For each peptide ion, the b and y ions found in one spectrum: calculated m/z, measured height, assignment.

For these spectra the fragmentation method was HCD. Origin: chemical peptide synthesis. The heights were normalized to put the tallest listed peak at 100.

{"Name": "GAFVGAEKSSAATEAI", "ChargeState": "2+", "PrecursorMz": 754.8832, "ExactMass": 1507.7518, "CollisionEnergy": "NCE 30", "ions": [[129.0659, 3, "b2"], [132.1019, 23, "y1"], [203.1390, 42, "y2"], [276.1343, 100, "b3"], [332.1816, 4, "y3"], [375.2027, 28, "b4"], [432.2242, 8, "b5"], [433.2293, 6, "y4"], [503.2613, 17, "b6"], [503.7562, 3, "y10 2+"], [538.7722, 6, "b12 2+"], [539.2748, 4, "y11 2+"], [575.3035, 3, "y6"], [589.2960, 11, "b13 2+"], [632.3038, 9, "b7"], [653.8173, 5, "b14 2+"], [689.3359, 5, "b15 2+"], [760.3988, 4, "b8"], [847.4308, 6, "b9"], [877.4625, 6, "y9"], [934.4629, 8, "b10"], [1005.5000, 14, "b11"], [1006.5051, 10, "y10"], [1076.5371, 21, "b12"], [1077.5422, 14, "y11"], [1134.5637, 28, "y12"], [1177.5848, 14, "b13"], [1233.6321, 5, "y13"], [1306.6273, 11, "b14"], [1377.6644, 5, "b15"]]}

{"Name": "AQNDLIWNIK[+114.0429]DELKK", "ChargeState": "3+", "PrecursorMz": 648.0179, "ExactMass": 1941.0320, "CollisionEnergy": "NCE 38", "ions": [[147.1128, 38, "y1"], [200.1030, 100, "b2"], [275.2078, 41, "y2"], [314.1459, 6, "b3"], [388.2918, 23, "y3"], [429.1729, 10, "b4"], [437.7533, 7, "y6 2+"], [494.2953, 11, "y7 2+"], [517.3344, 36, "y4"], [542.2569, 5, "b5"], [551.3168, 15, "y8 2+"], [632.3614, 60, "y5"], [644.3564, 39, "y9 2+"], [655.3409, 3, "b6"], [700.8984, 12, "y10 2+"], [757.4405, 3, "y11 2+"], [814.9540, 3, "y12 2+"], [874.4993, 75, "y6"], [987.5833, 43, "y7"], [1101.6262, 76, "y8"], [1287.7056, 84, "y9"], [1400.7897, 16, "y10"]]}

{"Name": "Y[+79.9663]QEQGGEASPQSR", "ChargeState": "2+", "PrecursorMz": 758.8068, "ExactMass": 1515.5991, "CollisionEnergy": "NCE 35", "ions": [[175.1190, 8, "y1"], [262.1510, 9, "y2"], [372.0955, 46, "b2"], [390.2096, 3, "y3"], [487.2623, 71, "y4"], [501.1381, 15, "b3"], [574.2944, 40, "y5"], [629.1967, 1, "b4"], [645.3315, 45, "y6"], [686.2181, 2, "b5"], [774.3741, 13, "y7"], [831.3955, 27, "y8"], [888.4170, 100, "y9"], [1016.4756, 42, "y10"], [1145.5182, 44, "y11"]]}

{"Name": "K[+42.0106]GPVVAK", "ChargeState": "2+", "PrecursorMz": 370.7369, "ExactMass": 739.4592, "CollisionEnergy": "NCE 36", "ions": [[147.1128, 94, "y1"], [218.1499, 100, "y2"], [228.1343, 49, "b2"], [317.2183, 94, "y3"], [325.1870, 45, "b3"], [416.2867, 13, "y4"], [424.2554, 47, "b4"], [513.3395, 34, "y5"], [570.3610, 44, "y6"]]}